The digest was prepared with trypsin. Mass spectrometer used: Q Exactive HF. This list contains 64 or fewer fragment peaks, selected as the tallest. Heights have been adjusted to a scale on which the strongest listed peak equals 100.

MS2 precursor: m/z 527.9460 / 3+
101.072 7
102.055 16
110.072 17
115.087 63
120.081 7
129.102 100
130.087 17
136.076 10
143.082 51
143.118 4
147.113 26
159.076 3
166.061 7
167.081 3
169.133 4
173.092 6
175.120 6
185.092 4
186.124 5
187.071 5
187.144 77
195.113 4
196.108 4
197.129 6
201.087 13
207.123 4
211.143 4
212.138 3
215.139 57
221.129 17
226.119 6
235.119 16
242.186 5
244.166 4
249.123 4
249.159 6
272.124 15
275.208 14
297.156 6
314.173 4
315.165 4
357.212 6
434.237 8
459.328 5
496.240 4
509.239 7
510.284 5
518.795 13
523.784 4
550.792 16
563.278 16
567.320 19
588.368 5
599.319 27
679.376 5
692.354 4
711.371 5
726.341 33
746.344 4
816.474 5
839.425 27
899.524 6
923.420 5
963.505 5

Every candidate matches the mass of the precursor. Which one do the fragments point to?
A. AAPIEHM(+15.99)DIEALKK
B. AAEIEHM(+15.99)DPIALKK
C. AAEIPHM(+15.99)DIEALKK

Pick C, AAEIPHM(+15.99)DIEALKK. Matched b and y ions per candidate: 8 for A, 6 for B and 10 for C.

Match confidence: very strong
Assignments: 147.11 [y1], 275.21 [y2], 459.33 [y4], 588.37 [y5], 816.47 [y7], 963.51 [y8], 550.79 [y9^2], 599.32 [y10^2], 143.08 [b2], 272.12 [b3], 129.10 [y1-H2O], 130.09 [y1-NH3], 899.52 [y8-CH4SO], 518.80 [y9-CH4SO^2], 567.32 [y10-CH4SO^2], 711.37 [y12-H2O^2], 115.09 [a2], 314.17 [internal AEI], 102.06 [immonium E], 110.07 [immonium H]